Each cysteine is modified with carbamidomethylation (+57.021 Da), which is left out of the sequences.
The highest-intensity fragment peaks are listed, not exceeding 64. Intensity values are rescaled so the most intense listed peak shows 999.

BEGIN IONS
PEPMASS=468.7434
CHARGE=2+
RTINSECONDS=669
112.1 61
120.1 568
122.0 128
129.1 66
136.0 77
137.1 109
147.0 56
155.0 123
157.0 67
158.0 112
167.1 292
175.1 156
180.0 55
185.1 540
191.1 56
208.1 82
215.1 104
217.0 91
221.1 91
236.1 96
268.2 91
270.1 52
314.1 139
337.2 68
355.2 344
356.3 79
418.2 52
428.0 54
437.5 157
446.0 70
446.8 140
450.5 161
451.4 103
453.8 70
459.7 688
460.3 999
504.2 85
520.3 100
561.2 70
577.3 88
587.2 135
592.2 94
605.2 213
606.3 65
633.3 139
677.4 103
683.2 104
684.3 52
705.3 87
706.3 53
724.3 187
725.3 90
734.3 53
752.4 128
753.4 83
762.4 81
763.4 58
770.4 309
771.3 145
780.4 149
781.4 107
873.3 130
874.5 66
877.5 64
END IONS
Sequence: R(+10.01)SYSTFR(+10.01), secure
Calculated monoisotopic mass: 935.4728 Da; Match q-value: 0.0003; Protein: Threonine synthase (THR4, P16120); Location: 86-92; Organism: Saccharomyces cerevisiae
Peak identities:
ion	m/z
y1 +R(+10.01)	185.1
y4 +STF	520.3
y5 +Y	683.2
y6 +S	770.4
b4	504.2
b5 +T	605.2
b6 +F	752.4
y1-H2O	167.1
y2-H2O	314.1
b2-H2O	236.1
b5-H2O	587.2
b6-H2O	734.3
parent-H2O++	459.7
imm F	120.1
imm Y	136.0
b5 isotope	606.3
y5 isotope	684.3
y6 isotope	771.3

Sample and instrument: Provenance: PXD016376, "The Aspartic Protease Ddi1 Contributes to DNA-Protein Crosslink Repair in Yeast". The sample was obtained from Saccharomyces cerevisiae. Recorded for this sample: material: chromatin fraction. Digestion of the proteins employed trypsin. Fragmentation: HCD; instrument: Orbitrap Fusion. Low-resolution MS/MS; allow 0.5 m/z on fragment masses.